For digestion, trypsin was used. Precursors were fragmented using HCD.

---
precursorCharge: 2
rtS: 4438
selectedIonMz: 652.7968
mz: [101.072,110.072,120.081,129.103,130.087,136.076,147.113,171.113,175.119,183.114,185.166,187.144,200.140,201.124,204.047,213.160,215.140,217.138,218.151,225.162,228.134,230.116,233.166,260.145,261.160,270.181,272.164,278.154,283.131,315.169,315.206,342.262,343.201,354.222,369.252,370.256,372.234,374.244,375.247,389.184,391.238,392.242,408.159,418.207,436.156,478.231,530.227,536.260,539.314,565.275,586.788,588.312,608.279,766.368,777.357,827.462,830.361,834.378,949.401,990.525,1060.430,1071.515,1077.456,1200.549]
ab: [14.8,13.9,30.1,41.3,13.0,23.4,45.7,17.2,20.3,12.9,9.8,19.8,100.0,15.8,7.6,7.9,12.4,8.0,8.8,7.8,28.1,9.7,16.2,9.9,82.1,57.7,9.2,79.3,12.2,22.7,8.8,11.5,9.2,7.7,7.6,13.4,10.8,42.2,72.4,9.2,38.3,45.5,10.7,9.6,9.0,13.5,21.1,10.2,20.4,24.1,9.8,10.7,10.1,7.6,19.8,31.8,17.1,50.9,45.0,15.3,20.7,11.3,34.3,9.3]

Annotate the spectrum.
y1 at 175.119; y3 at 418.207; y4 at 565.275; y6 at 777.357; y6++ at 389.184; y7 at 834.378; y8 at 949.401; y9 at 1077.456; b2 at 228.134; y9-NH3 at 1060.430; y9-H2O++ at 530.227; b6-NH3 at 608.279; a2 at 200.140; Q immonium at 101.072; F immonium at 120.081

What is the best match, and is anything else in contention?
NIQDGPDFQDR
Match probability: 99%
Other possibilities: none found

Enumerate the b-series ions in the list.
b2.

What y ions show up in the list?
y1, y3, y4, y6, y7, y8 and y9.

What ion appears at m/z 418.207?
At m/z 418.207 the ion is y3, which denotes the last 3 residues (QDR), charge 1+.